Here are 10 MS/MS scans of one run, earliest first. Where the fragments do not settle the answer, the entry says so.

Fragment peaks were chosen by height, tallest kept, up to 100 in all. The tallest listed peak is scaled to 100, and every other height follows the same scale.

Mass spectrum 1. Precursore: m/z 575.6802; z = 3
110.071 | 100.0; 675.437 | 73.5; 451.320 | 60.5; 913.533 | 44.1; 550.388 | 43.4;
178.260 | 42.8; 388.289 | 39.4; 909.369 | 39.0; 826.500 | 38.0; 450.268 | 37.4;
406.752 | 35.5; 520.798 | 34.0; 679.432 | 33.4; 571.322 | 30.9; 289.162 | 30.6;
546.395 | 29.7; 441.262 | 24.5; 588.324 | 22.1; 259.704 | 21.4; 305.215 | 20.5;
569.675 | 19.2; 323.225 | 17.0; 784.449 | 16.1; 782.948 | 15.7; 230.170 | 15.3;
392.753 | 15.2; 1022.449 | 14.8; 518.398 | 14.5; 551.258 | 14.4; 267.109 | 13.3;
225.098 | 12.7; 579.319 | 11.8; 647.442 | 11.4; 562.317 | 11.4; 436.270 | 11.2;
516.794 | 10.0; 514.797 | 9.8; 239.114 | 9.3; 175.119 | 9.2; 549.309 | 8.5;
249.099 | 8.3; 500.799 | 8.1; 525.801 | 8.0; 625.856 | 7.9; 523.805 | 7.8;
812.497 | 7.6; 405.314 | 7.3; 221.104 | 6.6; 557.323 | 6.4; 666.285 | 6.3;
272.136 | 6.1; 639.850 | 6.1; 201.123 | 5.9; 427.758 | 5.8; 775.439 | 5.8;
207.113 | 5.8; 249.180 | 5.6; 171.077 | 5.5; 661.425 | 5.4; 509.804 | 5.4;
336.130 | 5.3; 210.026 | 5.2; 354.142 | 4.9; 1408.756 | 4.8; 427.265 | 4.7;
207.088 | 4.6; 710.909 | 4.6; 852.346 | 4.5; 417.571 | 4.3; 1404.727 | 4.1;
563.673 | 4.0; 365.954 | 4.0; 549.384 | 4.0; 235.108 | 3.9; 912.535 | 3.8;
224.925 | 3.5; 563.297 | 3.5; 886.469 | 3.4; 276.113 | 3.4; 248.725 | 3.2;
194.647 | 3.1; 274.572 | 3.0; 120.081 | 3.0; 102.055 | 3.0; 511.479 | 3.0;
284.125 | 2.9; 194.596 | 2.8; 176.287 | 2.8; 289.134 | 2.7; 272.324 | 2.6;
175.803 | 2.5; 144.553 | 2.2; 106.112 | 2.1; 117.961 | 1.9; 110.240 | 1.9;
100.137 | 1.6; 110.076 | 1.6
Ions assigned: 102.055 = imm E | 110.071 = imm H | 120.081 = imm F | 207.088 = HS-H2O internal | 207.113 = SF-CO internal | 225.098 = HS internal | 235.108 = SF internal | 239.114 = EH-CO internal | 249.099 = EH-H2O internal | 267.109 = EH internal | 305.215 = cleaved tag | 336.130 = EHS-H2O internal | 354.142 = EHS internal | 405.314 = a1 | 406.752 = b4++ | 441.262 = b5-H2O++ | 450.268 = b5++ | 451.320 = y1 | 514.797 = b6-H2O++ | 516.794 = y6-H2O++ | 518.398 = a2 | 523.805 = b6++ | 525.801 = y6++ | 546.395 = b2 | 550.388 = y2 | 569.675 = precursor-H2O+++ | 579.319 = b7-H2O++ | 588.324 = b7++ | 647.442 = a3 | 661.425 = y3-H2O | 675.437 = b3 | 679.432 = y3 | 812.497 = b4 | 826.500 = y4 | 913.533 = y5
Match: K[TMTpro]IEHSFEVK[TMTpro] 75% / [TMTpro]-KIEHSFEVK[TMTpro] 20%
Same sequence; the site is what is uncertain.

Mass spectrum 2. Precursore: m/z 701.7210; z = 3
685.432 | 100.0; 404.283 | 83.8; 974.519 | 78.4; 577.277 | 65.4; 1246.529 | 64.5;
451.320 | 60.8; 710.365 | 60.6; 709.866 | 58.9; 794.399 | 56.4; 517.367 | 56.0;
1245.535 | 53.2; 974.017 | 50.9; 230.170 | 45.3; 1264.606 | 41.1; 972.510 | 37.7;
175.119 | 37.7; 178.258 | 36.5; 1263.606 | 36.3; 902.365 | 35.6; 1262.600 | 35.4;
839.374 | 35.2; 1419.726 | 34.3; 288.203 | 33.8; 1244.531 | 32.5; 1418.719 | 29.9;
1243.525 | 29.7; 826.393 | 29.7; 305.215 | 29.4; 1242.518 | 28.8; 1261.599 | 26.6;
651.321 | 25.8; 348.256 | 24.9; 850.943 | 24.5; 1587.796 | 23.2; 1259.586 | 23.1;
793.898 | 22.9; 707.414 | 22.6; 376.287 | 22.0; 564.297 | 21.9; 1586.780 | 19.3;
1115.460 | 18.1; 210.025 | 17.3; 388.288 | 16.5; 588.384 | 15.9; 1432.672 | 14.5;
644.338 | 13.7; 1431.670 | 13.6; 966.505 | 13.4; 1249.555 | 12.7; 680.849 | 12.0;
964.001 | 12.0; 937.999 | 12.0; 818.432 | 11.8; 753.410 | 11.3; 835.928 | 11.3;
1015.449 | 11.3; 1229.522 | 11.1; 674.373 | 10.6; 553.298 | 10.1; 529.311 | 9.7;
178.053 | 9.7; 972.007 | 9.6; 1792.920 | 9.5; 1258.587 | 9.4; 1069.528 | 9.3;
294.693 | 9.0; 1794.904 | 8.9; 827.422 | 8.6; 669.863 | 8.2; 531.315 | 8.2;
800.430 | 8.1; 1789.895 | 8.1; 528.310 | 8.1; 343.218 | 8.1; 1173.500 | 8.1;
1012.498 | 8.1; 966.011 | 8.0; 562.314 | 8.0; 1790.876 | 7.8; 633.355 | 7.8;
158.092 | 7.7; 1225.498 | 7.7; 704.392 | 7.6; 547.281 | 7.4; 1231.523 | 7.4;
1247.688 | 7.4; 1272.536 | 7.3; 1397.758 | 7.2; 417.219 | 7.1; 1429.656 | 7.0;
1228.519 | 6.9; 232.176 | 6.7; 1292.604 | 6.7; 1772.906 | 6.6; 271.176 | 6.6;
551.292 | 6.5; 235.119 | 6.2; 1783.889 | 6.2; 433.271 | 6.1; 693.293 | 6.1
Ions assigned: 294.693 = y2++ | 305.215 = cleaved tag | 343.218 = y3++ | 376.287 = a1 | 404.283 = b1 | 451.320 = y1 | 517.367 = b2 | 588.384 = y2 | 680.849 = y10++ | 685.432 = y3 | 793.898 = y12++ | 1418.719 = b11 | 1419.726 = b11 isotope | 1586.780 = y12 | 1587.796 = y12 isotope
Match: [TMTpro]-VIPENGPAAQDPHK[TMTpro], carrying a sodium ion in place of a proton (+21.982 Da) at an undetermined site 40% / something unlisted 60%

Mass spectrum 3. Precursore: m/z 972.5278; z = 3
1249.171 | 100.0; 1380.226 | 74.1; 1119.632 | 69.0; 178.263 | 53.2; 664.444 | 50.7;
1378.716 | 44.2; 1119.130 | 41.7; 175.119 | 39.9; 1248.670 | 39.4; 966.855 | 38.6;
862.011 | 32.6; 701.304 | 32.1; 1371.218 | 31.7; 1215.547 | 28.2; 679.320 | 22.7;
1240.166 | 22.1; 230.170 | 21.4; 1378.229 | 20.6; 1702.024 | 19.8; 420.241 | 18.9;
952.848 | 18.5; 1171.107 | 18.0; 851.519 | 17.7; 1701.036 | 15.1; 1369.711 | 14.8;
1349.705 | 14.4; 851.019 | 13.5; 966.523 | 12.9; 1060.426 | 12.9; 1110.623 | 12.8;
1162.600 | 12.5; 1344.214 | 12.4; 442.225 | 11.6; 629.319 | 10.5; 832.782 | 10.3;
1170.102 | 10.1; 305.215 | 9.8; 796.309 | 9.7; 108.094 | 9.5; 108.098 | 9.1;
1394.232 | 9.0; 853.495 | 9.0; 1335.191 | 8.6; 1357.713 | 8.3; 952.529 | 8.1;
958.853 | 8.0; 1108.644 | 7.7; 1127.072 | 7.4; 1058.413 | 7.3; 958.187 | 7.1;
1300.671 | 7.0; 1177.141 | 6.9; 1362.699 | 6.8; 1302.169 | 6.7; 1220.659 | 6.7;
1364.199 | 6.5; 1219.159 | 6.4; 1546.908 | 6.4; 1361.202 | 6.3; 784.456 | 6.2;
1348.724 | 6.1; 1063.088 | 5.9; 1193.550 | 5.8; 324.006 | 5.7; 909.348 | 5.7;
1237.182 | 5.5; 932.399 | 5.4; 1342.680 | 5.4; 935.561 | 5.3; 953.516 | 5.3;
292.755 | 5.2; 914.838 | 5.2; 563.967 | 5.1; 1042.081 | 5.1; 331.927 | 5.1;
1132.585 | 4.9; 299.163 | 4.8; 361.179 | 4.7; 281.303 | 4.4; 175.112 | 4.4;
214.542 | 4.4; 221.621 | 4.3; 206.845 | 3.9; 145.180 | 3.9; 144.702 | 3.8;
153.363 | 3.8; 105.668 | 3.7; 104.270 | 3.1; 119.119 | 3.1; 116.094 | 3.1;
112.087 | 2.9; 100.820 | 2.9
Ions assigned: 112.087 = imm R-NH3 | 175.119 = y1 | 305.215 = cleaved tag | 420.241 = b1 | 664.444 = y3 | 679.320 = b4 | 832.782 = y18+++ | 851.019 = y10++ | 851.519 = y10++ isotope | 935.561 = y6 | 966.523 = precursor-H2O+++ | 966.855 = precursor-NH3+++ | 1110.623 = y15-NH3++ | 1119.130 = y15++ | 1119.632 = y15++ isotope | 1215.547 = b9 | 1240.166 = y18-NH3++ | 1248.670 = y18++ | 1249.171 = y18++ isotope | 1371.218 = b18++ | 1701.036 = y10
Match: [TMTpro]-DGSDITANDK[TMTpro]YGLAAEGK[TMTpro]R with a sodium ion in place of a proton (+21.982 Da); the site is not settled 40% / something unlisted 60%

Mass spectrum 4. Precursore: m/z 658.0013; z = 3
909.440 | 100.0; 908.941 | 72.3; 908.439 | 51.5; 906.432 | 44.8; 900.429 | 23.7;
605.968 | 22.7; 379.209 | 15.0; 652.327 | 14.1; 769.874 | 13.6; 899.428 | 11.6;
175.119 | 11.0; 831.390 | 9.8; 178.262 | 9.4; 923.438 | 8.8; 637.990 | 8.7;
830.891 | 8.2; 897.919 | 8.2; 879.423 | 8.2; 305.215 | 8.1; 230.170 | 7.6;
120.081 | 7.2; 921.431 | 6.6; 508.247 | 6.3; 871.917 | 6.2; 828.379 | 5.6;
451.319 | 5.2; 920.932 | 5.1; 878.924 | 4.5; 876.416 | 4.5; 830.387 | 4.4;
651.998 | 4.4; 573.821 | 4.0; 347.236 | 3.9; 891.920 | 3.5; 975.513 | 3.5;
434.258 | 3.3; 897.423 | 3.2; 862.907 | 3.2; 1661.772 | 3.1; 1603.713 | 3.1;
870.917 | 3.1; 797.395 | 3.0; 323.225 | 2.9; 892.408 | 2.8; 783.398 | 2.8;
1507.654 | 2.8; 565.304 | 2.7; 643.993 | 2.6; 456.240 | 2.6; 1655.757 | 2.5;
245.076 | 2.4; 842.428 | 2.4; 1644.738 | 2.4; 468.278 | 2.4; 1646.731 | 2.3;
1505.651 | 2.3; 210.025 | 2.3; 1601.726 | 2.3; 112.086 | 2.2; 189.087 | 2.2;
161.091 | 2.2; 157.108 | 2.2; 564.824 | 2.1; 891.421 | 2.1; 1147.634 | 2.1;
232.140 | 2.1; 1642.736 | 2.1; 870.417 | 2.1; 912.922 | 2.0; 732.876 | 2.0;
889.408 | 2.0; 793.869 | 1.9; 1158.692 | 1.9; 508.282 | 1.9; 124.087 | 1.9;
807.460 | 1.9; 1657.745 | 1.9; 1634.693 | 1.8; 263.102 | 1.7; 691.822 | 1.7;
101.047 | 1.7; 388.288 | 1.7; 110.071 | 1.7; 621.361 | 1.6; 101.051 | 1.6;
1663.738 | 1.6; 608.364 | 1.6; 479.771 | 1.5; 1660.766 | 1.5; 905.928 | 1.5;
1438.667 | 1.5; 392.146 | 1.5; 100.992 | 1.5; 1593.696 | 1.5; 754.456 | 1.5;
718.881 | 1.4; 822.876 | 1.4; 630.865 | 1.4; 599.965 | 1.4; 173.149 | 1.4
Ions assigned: 112.086 = imm R-NH3 | 120.081 = imm F | 157.108 = y1-H2O | 175.119 = y1 | 232.140 = y2 | 305.215 = cleaved tag | 379.209 = y3 | 434.258 = b1 | 508.247 = y4 | 565.304 = b2 | 651.998 = precursor-H2O+++ | 652.327 = precursor-NH3+++ | 732.876 = b7++ | 769.874 = y10++ | 797.395 = b8++
Match: [TMTpro]-EMANMK[TMTpro]EEFGR, carrying a sodium ion in place of a proton (+21.982 Da) at an undetermined site 40% / something unlisted 60%

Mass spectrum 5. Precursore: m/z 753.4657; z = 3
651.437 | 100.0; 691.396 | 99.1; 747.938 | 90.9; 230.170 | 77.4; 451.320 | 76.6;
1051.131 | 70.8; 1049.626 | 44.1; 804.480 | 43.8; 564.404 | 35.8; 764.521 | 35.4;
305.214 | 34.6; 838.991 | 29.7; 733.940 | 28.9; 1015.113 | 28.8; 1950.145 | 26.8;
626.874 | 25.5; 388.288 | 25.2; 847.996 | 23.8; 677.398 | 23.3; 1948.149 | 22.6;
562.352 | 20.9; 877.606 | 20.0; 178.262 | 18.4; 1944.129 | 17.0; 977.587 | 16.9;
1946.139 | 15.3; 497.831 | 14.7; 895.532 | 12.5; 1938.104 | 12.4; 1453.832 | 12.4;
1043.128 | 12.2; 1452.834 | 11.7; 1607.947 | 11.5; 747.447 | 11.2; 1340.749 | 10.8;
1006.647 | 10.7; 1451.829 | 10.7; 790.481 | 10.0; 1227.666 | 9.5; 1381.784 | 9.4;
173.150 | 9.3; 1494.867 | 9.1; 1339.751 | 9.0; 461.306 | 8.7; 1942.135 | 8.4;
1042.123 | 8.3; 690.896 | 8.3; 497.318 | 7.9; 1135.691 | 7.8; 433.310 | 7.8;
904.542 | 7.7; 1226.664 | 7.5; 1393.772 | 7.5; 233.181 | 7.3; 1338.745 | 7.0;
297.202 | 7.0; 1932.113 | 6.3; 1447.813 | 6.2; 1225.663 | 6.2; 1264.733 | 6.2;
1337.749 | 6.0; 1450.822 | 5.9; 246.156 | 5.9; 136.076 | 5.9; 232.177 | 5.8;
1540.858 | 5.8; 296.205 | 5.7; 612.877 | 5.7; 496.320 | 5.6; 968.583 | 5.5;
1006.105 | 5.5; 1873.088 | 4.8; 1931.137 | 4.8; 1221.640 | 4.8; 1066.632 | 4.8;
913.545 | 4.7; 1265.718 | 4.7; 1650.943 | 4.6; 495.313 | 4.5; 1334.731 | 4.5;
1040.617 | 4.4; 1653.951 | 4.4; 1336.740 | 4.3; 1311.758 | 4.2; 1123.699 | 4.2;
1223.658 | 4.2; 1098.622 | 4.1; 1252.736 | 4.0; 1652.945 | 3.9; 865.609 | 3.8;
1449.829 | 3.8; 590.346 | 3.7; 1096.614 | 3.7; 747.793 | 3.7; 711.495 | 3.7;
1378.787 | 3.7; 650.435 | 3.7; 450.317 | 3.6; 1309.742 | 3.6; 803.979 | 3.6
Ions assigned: 305.214 = cleaved tag | 433.310 = b1 | 451.320 = y1 | 495.313 = y6-NH3++ | 497.831 = b3++ | 562.352 = b4++ | 564.404 = y2 | 626.874 = b5++ | 651.437 = y3 | 691.396 = b6++ | 747.793 = precursor-NH3+++ | 747.938 = b7++ | 764.521 = y4 | 804.480 = b8++ | 838.991 = b9-H2O++ | 847.996 = b9++ | 865.609 = b2 | 877.606 = y5 | 895.532 = b10-H2O++ | 904.542 = b10++ | 913.545 = y10++ | 1006.647 = y6 | 1123.699 = b4 | 1135.691 = y7 | 1252.736 = b5 | 1264.733 = y8 | 1381.784 = b6 | 1393.772 = y9 | 1494.867 = b7 | 1607.947 = b8
Match: [TMTpro]-KK[TMTpro]EEEELISLK[TMTpro] 90% / K[TMTpro]K[TMTpro]EEEELISLK[TMTpro] 10%
Same sequence; the site is what is uncertain.
Mods: a TMTpro tag on the N-terminus, a TMTpro tag on K2 and a TMTpro tag on K11 | Precursor mass error: +1.7 ppm | Bonds covered: 10 of 10

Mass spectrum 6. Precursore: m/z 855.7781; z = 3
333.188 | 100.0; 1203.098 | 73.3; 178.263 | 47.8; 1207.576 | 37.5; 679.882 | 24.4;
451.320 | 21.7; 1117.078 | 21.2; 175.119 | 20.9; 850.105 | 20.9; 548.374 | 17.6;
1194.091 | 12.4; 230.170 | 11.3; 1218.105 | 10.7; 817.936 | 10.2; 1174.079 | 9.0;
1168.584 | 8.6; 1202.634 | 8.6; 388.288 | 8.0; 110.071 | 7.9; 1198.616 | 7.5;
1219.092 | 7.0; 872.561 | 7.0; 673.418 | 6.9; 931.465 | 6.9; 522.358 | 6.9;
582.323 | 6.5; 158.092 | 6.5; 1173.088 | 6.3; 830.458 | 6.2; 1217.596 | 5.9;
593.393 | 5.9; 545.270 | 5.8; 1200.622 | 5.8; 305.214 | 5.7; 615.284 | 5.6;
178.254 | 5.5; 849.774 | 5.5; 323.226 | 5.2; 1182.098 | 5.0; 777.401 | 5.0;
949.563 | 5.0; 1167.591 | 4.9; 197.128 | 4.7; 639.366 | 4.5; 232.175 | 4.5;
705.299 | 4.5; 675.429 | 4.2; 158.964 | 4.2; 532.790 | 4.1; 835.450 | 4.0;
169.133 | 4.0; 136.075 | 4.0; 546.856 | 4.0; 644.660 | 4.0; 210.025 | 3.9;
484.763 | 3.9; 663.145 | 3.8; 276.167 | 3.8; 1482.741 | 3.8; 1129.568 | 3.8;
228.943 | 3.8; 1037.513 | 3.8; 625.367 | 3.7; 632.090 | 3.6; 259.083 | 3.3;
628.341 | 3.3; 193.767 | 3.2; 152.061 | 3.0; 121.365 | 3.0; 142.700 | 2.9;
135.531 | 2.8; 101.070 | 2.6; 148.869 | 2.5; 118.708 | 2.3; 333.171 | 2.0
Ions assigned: 101.070 = imm Q | 158.092 = y1-NH3 | 175.119 = y1 | 276.167 = y2 | 305.214 = cleaved tag | 333.188 = y3 | 545.270 = y5 | 546.856 = b4++ | 679.882 = b6++ | 705.299 = y6 | 817.936 = b8++ | 849.774 = precursor-H2O+++ | 850.105 = precursor-NH3+++ | 931.465 = y8 | 1117.078 = b13++ | 1207.576 = y10
Match: [TMTpro]-NLK[TMTpro]QEDFELLC[Carbamidomethyl]PDGTR with a sodium ion in place of a proton (+21.982 Da); the site is not settled 90%

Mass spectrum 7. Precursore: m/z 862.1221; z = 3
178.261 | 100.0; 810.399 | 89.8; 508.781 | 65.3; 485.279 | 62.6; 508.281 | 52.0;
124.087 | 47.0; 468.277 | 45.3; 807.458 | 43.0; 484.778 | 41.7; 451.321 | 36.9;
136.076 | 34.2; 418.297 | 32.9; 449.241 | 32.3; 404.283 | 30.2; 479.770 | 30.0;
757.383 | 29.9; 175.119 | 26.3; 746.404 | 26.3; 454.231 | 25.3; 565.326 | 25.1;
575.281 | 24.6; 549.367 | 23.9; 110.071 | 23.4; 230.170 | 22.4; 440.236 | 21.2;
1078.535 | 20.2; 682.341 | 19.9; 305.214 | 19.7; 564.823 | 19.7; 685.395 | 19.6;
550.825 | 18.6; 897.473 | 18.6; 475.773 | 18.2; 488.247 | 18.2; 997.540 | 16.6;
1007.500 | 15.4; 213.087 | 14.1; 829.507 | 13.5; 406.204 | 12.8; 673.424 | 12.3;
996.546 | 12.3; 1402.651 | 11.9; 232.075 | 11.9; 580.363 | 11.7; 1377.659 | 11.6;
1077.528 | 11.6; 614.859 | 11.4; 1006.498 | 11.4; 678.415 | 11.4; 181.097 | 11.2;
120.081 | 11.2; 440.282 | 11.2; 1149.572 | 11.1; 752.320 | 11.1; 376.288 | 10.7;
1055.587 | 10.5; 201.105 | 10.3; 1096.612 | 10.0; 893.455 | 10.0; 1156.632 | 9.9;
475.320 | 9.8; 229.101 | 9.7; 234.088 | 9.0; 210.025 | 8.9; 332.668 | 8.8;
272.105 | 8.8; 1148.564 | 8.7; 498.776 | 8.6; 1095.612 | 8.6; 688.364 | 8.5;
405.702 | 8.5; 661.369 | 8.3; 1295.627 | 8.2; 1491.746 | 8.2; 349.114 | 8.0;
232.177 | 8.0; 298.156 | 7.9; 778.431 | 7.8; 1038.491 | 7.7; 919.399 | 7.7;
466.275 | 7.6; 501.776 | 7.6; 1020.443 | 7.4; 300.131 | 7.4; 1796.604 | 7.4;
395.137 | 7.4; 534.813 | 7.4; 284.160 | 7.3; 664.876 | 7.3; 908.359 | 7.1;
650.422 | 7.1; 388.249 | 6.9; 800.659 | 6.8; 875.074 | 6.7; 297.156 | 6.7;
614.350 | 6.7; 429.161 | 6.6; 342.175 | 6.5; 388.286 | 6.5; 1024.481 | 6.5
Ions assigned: 110.071 = imm H | 120.081 = imm F | 175.119 = y1 | 305.214 = cleaved tag | 376.288 = a1 | 404.283 = b1 | 440.236 = b6-H2O++ | 449.241 = b6++ | 475.320 = b2 | 488.247 = y4 | 498.776 = b7++ | 575.281 = y5 | 685.395 = b4 | 688.364 = y6 | 897.473 = b6 | 996.546 = b7 | 1006.498 = y9 | 1077.528 = y10 | 1095.612 = b8 | 1096.612 = b8 isotope | 1148.564 = y11 | 1149.572 = y11 isotope
Match: [TMTpro]-VAGH[Oxidation]PDVVINNAAGNFISPSER 70% / something unlisted 30%

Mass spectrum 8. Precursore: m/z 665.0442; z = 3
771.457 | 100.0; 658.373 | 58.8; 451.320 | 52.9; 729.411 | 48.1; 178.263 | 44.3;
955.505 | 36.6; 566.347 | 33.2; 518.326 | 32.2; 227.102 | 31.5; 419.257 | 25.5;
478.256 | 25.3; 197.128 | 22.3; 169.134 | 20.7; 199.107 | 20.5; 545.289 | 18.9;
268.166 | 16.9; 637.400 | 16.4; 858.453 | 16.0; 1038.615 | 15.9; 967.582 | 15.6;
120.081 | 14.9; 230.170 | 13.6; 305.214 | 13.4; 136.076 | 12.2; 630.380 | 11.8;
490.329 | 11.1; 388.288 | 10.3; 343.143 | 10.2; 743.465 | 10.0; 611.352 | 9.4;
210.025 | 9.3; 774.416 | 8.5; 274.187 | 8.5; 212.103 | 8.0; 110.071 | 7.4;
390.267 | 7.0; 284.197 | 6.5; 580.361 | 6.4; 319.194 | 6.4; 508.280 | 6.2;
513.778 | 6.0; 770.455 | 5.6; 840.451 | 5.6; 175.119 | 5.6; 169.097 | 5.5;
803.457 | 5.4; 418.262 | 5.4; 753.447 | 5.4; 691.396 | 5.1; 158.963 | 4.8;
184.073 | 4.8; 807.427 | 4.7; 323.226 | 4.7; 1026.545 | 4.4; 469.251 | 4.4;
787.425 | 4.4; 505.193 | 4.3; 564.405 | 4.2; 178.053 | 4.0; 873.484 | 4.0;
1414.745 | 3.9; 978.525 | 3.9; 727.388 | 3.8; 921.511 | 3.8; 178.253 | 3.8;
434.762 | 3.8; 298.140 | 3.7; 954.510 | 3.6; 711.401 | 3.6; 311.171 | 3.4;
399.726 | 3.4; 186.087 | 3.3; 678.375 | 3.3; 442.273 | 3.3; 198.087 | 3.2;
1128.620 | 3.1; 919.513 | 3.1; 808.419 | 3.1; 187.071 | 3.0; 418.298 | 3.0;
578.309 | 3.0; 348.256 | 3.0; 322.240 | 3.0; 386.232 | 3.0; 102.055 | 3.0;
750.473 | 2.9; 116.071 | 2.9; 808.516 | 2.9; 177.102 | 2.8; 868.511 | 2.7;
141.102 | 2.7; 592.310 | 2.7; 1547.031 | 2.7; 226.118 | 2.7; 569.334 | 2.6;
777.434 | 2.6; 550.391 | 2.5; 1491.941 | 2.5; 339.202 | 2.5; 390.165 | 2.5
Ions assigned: 102.055 = imm E | 136.076 = imm Y | 141.102 = AP-CO internal | 169.097 = AP internal | 169.134 = PV-CO internal | 197.128 = PV internal | 199.107 = PE-CO internal | 227.102 = PE internal | 268.166 = PVA internal | 298.140 = APE internal | 305.214 = cleaved tag | 390.165 = PEY internal | 451.320 = y1 | 469.251 = y5-H2O++ | 478.256 = y5++ | 505.193 = PEYD internal | 513.778 = y6++ | 545.289 = b2 | 566.347 = y2 | 630.380 = a3 | 658.373 = b3 | 711.401 = y3-H2O | 729.411 = y3 | 743.465 = a4 | 753.447 = b4-H2O | 771.457 = b4 | 858.453 = y4 | 868.511 = b5 | 955.505 = y5 | 967.582 = b6 | 1026.545 = y6 | 1038.615 = b7
Match: [TMTpro]-E[Dehydrated]EIIPVAPEYDK[TMTpro] 45% / [TMTpro]-EE[Dehydrated]IIPVAPEYDK[TMTpro] 45%
Same sequence; the site is what is uncertain.

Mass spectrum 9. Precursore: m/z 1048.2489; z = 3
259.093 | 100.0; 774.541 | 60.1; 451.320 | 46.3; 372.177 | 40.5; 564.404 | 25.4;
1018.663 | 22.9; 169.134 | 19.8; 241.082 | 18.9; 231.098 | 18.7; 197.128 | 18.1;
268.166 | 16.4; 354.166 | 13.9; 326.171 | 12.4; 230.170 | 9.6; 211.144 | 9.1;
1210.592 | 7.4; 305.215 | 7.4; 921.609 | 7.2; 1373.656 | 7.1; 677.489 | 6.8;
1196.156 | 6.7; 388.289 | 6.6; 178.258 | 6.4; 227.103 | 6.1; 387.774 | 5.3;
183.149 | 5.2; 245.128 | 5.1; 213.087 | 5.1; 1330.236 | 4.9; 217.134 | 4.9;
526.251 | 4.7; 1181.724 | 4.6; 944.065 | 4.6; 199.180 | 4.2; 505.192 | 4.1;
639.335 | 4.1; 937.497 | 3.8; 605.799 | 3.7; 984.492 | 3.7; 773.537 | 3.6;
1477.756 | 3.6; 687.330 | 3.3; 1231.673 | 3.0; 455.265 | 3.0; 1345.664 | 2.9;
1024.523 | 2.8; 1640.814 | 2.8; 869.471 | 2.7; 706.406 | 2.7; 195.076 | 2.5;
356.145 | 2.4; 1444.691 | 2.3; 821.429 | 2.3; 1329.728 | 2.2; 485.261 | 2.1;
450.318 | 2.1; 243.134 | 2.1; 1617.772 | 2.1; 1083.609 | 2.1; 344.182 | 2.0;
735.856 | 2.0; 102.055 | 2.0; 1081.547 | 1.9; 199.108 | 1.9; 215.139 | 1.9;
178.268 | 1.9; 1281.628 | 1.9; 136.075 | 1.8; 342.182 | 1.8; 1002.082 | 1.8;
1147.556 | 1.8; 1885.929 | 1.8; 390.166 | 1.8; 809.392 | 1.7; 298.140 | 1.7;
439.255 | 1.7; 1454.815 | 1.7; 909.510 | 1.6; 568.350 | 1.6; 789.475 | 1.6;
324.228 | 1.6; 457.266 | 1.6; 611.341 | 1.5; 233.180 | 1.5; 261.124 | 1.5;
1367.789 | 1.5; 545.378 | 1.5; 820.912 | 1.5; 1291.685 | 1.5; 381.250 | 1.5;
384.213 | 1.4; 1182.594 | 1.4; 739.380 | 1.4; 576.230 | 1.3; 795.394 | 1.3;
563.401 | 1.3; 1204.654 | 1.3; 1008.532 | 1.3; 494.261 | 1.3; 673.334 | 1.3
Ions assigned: 102.055 = a1 | 136.075 = imm Y | 169.134 = PV-CO internal | 183.149 = IP-CO internal | 197.128 = PV internal | 199.108 = PE-CO internal | 211.144 = IP internal | 215.139 = EI-CO internal | 217.134 = PF-CO internal | 227.103 = PE internal | 231.098 = a2 | 241.082 = b2-H2O | 243.134 = EI internal | 245.128 = PF internal | 259.093 = b2 | 261.124 = YP internal | 268.166 = PVA internal | 298.140 = APE internal | 305.215 = cleaved tag | 324.228 = IIP internal | 342.182 = PFP internal | 344.182 = a3 | 354.166 = b3-H2O | 372.177 = b3 | 381.250 = IPVA internal | 387.774 = y4++ | 390.166 = PEY internal | 451.320 = y1 | 455.265 = PFPL internal | 457.266 = a4 | 485.261 = b4 | 494.261 = PVAPE internal | 505.192 = PEYD internal | 564.404 = y2 | 568.350 = PFPLI internal | 677.489 = y3 | 706.406 = K[TMTpro]SGE internal | 774.541 = y4 | 921.609 = y5 | 937.497 = PEYDK[TMTpro] internal | 944.065 = y11++ | 1018.663 = y6 | 1024.523 = PEYDK[TMTpro]S internal | 1181.724 = y7 | 1196.156 = y15++ | 1231.673 = y16++ | 1329.728 = y18++ | 1330.236 = y18++ isotope | 1367.789 = y9 | 1454.815 = y10
Match: EEIIPVAPEYDK[TMTpro]SGEYPFPLIK[TMTpro] 99%
Mods: a TMTpro tag on K12 and a TMTpro tag on K22 | Precursor mass error: +3.6 ppm | Bonds covered: 15 of 21

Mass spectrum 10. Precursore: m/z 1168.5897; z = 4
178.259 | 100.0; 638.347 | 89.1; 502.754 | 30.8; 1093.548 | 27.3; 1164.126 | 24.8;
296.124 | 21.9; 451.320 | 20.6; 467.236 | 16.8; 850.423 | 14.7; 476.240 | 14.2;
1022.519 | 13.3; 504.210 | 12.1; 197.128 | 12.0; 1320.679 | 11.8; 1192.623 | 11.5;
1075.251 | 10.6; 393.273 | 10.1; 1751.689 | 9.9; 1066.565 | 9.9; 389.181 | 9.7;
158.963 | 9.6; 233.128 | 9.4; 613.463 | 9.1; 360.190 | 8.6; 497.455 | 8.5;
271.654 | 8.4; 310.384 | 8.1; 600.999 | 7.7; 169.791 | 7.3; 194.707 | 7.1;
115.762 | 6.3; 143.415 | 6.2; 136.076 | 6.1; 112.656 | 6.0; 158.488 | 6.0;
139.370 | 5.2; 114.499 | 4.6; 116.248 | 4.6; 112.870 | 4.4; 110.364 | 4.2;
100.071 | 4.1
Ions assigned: 136.076 = imm Y | 360.190 = PVY internal | 389.181 = QPY internal | 451.320 = y1 | 504.210 = PYQD internal | 638.347 = b3 | 850.423 = b5 | 1022.519 = b7 | 1093.548 = b8 | 1164.126 = y15++ | 1192.623 = b9 | 1320.679 = b10
Match: [TMTpro]-AFDPDTAAVQPYQDQTYQPVYFVSESFSDAK[TMTpro]DK[TMTpro] isolated at M+1 50% / [TMTpro]-AFDPDTAAVQPYQDQTYQ[Deamidated]PVYFVSESFSDAK[TMTpro]DK[TMTpro] 15% / [TMTpro]-AFDPDTAAVQPYQDQ[Deamidated]TYQPVYFVSESFSDAK[TMTpro]DK[TMTpro] 10% / [TMTpro]-AFDPDTAAVQPYQ[Deamidated]DQTYQPVYFVSESFSDAK[TMTpro]DK[TMTpro] 10%
The extra dalton could be deamidation or an isotope peak.

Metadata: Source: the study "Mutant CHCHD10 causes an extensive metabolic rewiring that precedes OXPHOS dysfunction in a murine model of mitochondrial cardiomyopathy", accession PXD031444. Taxon: Mus musculus. The enzyme used for digestion was trypsin. Mass spectrometer Orbitrap Fusion Lumos, fragmentation HCD.